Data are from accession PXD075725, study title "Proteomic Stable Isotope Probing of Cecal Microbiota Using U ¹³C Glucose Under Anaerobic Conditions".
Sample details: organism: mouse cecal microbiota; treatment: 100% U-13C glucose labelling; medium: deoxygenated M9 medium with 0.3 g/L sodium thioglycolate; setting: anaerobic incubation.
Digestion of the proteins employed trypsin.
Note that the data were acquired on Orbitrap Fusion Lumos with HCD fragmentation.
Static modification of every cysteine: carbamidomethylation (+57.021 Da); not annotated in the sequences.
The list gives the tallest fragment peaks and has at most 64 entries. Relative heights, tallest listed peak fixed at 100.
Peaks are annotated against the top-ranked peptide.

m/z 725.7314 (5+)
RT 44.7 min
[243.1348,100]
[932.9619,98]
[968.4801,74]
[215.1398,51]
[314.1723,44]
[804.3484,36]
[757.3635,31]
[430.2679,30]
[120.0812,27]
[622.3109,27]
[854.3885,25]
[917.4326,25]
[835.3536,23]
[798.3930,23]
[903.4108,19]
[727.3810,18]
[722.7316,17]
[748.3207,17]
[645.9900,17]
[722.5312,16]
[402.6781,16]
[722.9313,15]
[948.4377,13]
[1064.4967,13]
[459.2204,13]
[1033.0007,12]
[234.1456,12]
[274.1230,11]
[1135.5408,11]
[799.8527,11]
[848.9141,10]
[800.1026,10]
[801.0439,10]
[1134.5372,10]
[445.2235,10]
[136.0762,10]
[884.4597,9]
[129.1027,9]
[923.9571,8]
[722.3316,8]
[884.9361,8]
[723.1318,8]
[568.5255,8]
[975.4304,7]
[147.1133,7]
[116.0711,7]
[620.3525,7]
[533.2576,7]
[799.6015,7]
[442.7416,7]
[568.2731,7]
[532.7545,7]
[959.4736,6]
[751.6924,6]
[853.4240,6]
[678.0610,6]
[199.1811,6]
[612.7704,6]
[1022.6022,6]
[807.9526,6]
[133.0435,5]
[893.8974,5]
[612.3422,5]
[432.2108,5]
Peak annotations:
- 147.1133: y1 +K
- 234.1456: y2 +S
- 430.2679: y4 +PV
- 442.7416: y8(2+)
- 853.4240: y15(2+)
- 1135.5408: y20(2+)
- 757.3635: y20(3+)
- 801.0439: y21(3+) +M
- 854.3885: y22(3+) +C
- 903.4108: y23(3+) +F
- 804.3484: b6
- 402.6781: b6(2+)
- 917.4326: b7 +I
- 459.2204: b7(2+)
- 1064.4967: b8 +F
- 532.7545: b8(2+)
- 612.7704: b9(2+) +C
- 129.1027: y1-H2O
- 133.0435: a1
- 722.3316: precursor-NH3(5+)
- 120.0812: imm(F)
- 533.2576: b8(2+)+i
- 722.5312: precursor-NH3(5+)+i
- 722.7316: precursor-NH3(5+)+2i
- 722.9313: precursor-NH3(5+)+3i
Possible sequences:
1) CFRPENIFCMPDHNTPTHDQDKPIEDPVSK (confidence 0.90)
Formula: C155H234N44O51S3 | Mass error: -0.7 ppm | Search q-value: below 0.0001 | Neutral mass: 3623.621 Da | Stretches of unproven order: C1-N6, P11-T15, P16-K22, P23-D26, P27-V28
Likely also present: IEAPATPGHGISVLSPDMEEK (3+, m/z 726.70): b2 243.1348, b3 314.1723, y6 748.3207, y7 835.3536, y8 948.4377, y10 1134.5372